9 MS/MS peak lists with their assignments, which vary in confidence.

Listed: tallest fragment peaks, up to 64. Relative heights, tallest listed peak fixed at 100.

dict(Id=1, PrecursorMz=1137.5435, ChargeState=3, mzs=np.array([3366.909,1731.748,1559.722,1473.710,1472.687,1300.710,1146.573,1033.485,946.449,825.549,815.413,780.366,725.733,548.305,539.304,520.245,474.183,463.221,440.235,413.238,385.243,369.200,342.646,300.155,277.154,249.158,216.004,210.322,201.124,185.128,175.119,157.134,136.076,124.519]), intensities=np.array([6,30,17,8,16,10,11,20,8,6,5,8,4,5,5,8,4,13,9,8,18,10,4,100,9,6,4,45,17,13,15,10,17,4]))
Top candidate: LADIYGIETQDIYAIGDSPNDLSMFEVAGHR
Confidence: 45%
Alternative assignments: LADLYGIETQDIYAIGDSPNDLSMFEVAGHR (confidence 45%)
Fragment assignments, assuming the first: y1 at 175.12, y3 at 369.20, y4 at 440.24, y5 at 539.30, y7 at 815.41, y8 at 946.45, y9 at 1033.49, y10 at 1146.57, y13 at 1472.69, y14 at 1559.72, y14++ at 780.37, y16 at 1731.75, b2 at 185.13, b3 at 300.16, b4 at 413.24, a2 at 157.13, a4 at 385.24, int(LS) at 201.12, int(IY-CO) at 249.16, int(IY) at 277.15, int(ADIY) at 463.22, int(ETQD) at 474.18, immonium Y at 136.08

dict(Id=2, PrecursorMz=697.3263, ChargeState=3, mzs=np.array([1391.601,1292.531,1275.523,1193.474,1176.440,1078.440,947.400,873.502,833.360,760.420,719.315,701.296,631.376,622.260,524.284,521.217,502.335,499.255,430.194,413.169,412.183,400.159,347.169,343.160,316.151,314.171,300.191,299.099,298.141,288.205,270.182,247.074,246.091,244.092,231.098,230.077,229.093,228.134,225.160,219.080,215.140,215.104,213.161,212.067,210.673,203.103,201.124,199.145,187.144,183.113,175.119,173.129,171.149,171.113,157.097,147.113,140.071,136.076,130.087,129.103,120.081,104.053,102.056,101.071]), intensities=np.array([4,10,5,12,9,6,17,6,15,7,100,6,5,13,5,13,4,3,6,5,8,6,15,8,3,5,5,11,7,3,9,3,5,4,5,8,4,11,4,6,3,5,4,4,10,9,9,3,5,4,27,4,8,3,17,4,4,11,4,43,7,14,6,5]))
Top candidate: GVLNDSIVVDMNNPTC[+71.0371]GDR
Confidence: 90%
Protein: Zinc-dependent sulfurtransferase SufU (sufU, O32163)
Fragment assignments: y1 at 175.12, y3 at 347.17, y4 at 521.22, y5 at 622.26, y6 at 719.32, y7 at 833.36, y8 at 947.40, y9 at 1078.44, y10 at 1193.47, y11 at 1292.53, y12 at 1391.60, b2 at 157.10, b3 at 270.18, b5 at 499.26, y6-H2O at 701.30, y10-NH3 at 1176.44, y11-NH3 at 1275.52, a2 at 129.10, int(VV-CO) at 171.15, int(SI-CO) at 173.13, int(SI-H2O) at 183.11, int(VV) at 199.15, int(SI) at 201.12, int(VL) at 213.16, int(VD) at 215.10, int(DM-CO) at 219.08, int(LN) at 228.13, int(NN) at 229.09, int(ND) at 230.08, int(MN) at 246.09, int(DM) at 247.07, int(DSI-H2O) at 298.14, int(SIV) at 300.19, int(VVD) at 314.17, int(DSI) at 316.15, int(LND) at 343.16, int(LNDS) at 430.19, immonium M at 104.05

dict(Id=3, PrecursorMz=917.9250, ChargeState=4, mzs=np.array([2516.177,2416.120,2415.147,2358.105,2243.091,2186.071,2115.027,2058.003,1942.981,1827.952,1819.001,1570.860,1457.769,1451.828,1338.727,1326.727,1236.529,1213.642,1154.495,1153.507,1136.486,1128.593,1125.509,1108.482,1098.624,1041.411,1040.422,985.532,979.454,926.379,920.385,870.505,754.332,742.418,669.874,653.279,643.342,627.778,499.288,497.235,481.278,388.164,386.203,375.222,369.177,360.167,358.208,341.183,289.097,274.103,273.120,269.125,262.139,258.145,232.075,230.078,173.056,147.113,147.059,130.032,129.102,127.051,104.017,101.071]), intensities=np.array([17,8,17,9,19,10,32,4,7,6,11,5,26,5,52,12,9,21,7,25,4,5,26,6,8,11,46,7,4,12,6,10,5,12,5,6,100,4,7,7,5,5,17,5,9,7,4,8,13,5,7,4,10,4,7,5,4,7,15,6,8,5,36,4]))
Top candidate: C[+71.0371]GGVQHTGDNLTGDGAGDDEQIMIDLDKVPGNIDK
Confidence: 90%
Protein: Stress response protein SCP2 (yceC, P81100)
Fragment assignments: y1 at 147.11, y2 at 262.14, y3 at 375.22, y6 at 643.34, y8 at 870.51, y9 at 985.53, y10 at 1098.62, y11 at 1213.64, y12 at 1326.73, y13 at 1457.77, y14 at 1570.86, y16 at 1827.95, y17 at 1942.98, y18 at 2058.00, y19 at 2115.03, y20 at 2186.07, y21 at 2243.09, y22 at 2358.11, y23 at 2415.15, y24 at 2516.18, b2 at 232.08, b3 at 289.10, b4 at 388.16, b6 at 653.28, b7 at 754.33, b9 at 926.38, b10 at 1040.42, b11 at 1153.51, b12++ at 627.78, y1-H2O at 129.10, b11-NH3 at 1136.49, b21-NH3++ at 1041.41, a1 at 147.06, a11 at 1125.51, int(GD) at 173.06, int(DN) at 230.08, int(PGN) at 269.13, int(TGD) at 274.10, int(NLTG) at 386.20, int(PGNID) at 497.24, immonium Q at 101.07

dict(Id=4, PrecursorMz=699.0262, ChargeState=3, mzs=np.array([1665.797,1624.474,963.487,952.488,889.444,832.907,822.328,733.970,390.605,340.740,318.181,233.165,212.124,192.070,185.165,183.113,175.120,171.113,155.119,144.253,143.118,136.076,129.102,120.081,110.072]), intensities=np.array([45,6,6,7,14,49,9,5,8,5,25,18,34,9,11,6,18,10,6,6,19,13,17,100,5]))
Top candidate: GLFIGVELTEAARPYC[+71.0371]ER
Confidence: 60%
Alternative assignments: none of these (confidence 40%)
Fragment assignments: y1 at 175.12, y14++ at 832.91, y15++ at 889.44, b2 at 171.11, b3 at 318.18, a2 at 143.12, immonium F at 120.08, immonium Y at 136.08

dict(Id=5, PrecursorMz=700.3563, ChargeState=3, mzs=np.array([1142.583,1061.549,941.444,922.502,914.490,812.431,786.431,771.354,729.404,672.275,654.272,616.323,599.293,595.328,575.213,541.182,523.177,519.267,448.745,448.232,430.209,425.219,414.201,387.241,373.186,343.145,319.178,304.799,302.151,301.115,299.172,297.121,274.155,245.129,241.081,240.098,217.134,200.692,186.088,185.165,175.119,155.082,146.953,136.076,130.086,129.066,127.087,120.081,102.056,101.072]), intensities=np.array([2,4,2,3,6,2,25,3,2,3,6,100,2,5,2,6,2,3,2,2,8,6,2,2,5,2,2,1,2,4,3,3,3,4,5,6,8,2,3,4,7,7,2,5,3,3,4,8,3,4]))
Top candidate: EEDGQLVLGPFQGLPAC[+71.0371]VR
Confidence: 90%
Protein: Protein YtsP (ytsP, O34553)
Fragment assignments: y1 at 175.12, y3 at 448.23, y4 at 519.27, y5 at 616.32, y6 at 729.40, y7 at 786.43, y8 at 914.49, y9 at 1061.55, b6 at 672.28, b7 at 771.35, b9 at 941.44, y5-NH3 at 599.29, b2-H2O at 241.08, b5-H2O at 541.18, b6-H2O at 654.27, a1 at 102.06, int(GP-CO) at 127.09, int(GP) at 155.08, int(GQ) at 186.09, int(PF-CO) at 217.13, int(PF) at 245.13, int(GQL) at 299.17, int(DGQ) at 301.12, int(GPF) at 302.15, int(PAC[+71.0371]) at 343.15, int(PFQ) at 373.19, int(GPFQ) at 430.21, immonium Q at 101.07, immonium F at 120.08

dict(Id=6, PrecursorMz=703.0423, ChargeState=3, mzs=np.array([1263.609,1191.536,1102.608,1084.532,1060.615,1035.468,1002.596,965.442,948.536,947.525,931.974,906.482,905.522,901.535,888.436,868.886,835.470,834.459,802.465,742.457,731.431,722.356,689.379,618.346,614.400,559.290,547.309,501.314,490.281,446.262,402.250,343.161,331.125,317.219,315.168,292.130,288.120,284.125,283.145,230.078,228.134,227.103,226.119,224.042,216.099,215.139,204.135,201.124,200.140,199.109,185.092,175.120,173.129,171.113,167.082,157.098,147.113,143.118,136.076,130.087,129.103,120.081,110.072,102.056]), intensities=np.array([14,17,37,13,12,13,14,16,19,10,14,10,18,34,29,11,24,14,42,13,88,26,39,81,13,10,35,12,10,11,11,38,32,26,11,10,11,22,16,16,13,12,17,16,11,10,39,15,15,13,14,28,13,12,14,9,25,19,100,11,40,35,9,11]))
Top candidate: IGITC[+71.0371]YPSVGGSGIIATELGK
Confidence: 90%
Protein: N-acetyl-alpha-D-glucosaminyl L-malate synthase (bshA, P42982)
Fragment assignments: y1 at 147.11, y2 at 204.14, y3 at 317.22, y4 at 446.26, y5 at 547.31, y6 at 618.35, y7 at 731.43, y9 at 901.54, y12 at 1102.61, b2 at 171.11, b5 at 559.29, b6 at 722.36, b13 at 1263.61, y1-H2O at 129.10, y1-NH3 at 130.09, b8-H2O at 888.44, a2 at 143.12, int(VG) at 157.10, int(PS-H2O) at 167.08, int(PS) at 185.09, int(IT) at 215.14, int(GSGI) at 315.17, immonium E at 102.06, immonium Y at 136.08

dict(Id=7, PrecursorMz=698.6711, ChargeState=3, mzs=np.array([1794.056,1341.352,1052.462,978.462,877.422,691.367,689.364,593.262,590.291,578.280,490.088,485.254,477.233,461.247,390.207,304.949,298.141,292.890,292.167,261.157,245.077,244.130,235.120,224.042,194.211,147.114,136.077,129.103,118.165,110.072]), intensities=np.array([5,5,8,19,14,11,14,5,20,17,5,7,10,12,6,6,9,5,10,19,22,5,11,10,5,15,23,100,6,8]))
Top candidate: YKPHGVC[+71.0371]LM[+15.9949]TGEITSENK
Confidence: 90%
Protein: Putative transition state regulator Abh (abh, P39758)
Fragment assignments: y1 at 147.11, y2 at 261.16, y3 at 390.21, y4 at 477.23, y5 at 578.28, y6 at 691.37, y8 at 877.42, b2 at 292.17, b8++ at 485.25, y1-H2O at 129.10, y2-NH3 at 244.13, immonium H at 110.07, immonium Y at 136.08

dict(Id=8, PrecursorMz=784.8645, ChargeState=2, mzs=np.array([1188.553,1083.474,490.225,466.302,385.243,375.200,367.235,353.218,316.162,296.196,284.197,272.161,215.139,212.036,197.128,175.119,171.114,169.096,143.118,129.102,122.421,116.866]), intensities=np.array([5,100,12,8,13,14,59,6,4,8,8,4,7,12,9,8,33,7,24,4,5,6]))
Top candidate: GITQQDLAM[Oxidation]MTGMR
Confidence: 15%
Alternative assignments: GITQQDLAMM[Oxidation]TGMR (confidence 10%); GITQQDLAMMTGM[Oxidation]R (confidence 5%); none of these (confidence 70%)
Fragment assignments, assuming the first: y1 at 175.12, b2 at 171.11, b3 at 272.16, b11-H2O at 1188.55, a2 at 143.12

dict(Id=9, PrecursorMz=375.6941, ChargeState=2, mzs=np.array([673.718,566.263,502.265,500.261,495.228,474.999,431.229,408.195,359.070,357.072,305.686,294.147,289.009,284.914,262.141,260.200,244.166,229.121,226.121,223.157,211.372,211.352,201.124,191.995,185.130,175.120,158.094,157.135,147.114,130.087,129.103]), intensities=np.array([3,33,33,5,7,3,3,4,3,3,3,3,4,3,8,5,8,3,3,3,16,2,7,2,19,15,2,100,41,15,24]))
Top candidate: AIASNM[Oxidation]K
Confidence: 85%
Alternative assignments: none of these (confidence 15%)
Share of listed intensity explained: 73%; Protein: Lipoamide acyltransferase component of branched-chain alpha-keto acid dehydrogenase complex (bfmBB, P37942)
Fragment assignments: y1 at 147.11, y2 at 294.15, y3 at 408.20, y4 at 495.23, y5 at 566.26, b2 at 185.13, y1-H2O at 129.10, y1-NH3 at 130.09, y4-CH4SO at 431.23, y5-CH4SO at 502.27, a2 at 157.14

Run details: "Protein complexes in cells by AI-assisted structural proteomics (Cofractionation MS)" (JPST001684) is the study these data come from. Sample: Bacillus subtilis subsp. subtilis str. 168. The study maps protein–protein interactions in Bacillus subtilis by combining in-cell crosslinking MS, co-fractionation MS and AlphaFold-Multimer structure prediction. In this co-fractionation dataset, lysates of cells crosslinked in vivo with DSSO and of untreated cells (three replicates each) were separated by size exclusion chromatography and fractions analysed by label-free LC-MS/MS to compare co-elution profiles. Proteolysis was carried out with trypsin. Spectra were acquired on Q Exactive.